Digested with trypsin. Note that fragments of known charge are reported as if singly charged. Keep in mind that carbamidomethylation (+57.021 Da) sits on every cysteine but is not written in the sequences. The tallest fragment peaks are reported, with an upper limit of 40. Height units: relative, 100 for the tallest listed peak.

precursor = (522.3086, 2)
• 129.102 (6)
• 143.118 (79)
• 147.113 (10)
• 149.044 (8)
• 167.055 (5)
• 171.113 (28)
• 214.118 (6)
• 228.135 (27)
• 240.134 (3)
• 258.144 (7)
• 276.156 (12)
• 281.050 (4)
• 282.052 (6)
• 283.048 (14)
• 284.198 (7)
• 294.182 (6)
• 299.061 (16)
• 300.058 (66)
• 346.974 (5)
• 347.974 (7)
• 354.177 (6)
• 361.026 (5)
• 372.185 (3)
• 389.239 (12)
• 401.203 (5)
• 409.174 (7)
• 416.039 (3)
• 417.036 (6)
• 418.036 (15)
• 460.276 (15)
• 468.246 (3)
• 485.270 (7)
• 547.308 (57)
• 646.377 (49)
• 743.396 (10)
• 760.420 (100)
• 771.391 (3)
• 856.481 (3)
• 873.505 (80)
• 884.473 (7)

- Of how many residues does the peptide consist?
  10 residues in total.

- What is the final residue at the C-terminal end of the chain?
  Lysine, i.e. K.

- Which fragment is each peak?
  147.113: y1, 276.156: y2, 389.239: y3, 460.276: y4, 547.308: y5, 646.377: y6, 760.420: y7, 873.505: y8, 171.113: b2, 284.198: b3, 129.102: y1-H2O, 258.144: y2-H2O, 743.396: y7-NH3, 856.481: y8-NH3, 143.118: a2, 214.118: int. NV, 228.135: int. LN, 372.185: int. NVSA, 401.203: int. SAIE

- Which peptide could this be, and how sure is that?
    GILNVSAIEK: high

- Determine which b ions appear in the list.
  b2 and b3.